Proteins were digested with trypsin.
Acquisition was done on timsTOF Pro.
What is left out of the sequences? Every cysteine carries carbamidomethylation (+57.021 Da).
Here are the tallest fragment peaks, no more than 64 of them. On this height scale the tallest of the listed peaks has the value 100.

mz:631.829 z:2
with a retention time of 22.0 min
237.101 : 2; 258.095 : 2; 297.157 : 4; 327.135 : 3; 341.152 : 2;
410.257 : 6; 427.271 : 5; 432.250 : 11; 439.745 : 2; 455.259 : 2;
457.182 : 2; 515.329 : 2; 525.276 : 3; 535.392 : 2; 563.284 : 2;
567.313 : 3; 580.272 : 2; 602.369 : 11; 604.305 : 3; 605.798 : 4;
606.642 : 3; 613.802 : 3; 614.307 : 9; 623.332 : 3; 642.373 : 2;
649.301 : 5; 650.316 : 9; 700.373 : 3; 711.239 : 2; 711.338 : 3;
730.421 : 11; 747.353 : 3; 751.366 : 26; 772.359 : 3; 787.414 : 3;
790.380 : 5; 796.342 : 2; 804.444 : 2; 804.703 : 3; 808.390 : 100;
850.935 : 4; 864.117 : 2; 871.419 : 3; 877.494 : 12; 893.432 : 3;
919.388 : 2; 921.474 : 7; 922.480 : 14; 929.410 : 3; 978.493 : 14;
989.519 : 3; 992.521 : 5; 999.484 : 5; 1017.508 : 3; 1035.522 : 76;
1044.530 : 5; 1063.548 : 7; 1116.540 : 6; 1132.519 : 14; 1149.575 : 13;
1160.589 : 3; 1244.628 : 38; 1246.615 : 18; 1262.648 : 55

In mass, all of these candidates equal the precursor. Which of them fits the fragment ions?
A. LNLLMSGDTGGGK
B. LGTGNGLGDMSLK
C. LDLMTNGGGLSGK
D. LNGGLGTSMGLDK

D (LNGGLGTSMGLDK).

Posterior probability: 99%
Identified fragments:
m/z 427.27: a5
m/z 432.25: y4
m/z 455.26: b5
m/z 563.28: y5
m/z 650.32: y6
m/z 700.37: b8
m/z 751.37: y7
m/z 790.38: y8-H2O
m/z 808.39: y8
m/z 921.47: y9
m/z 978.49: y10
m/z 1017.51: y11-H2O
m/z 1035.52: y11
m/z 1116.54: b12
m/z 1132.52: y12-NH3
m/z 1149.58: y12
m/z 1262.65: p
Likely co-fragmented peptide: NSADFGASQVLR [z=2] - y4 515.33, y7 730.42, y8 877.49, y9 992.52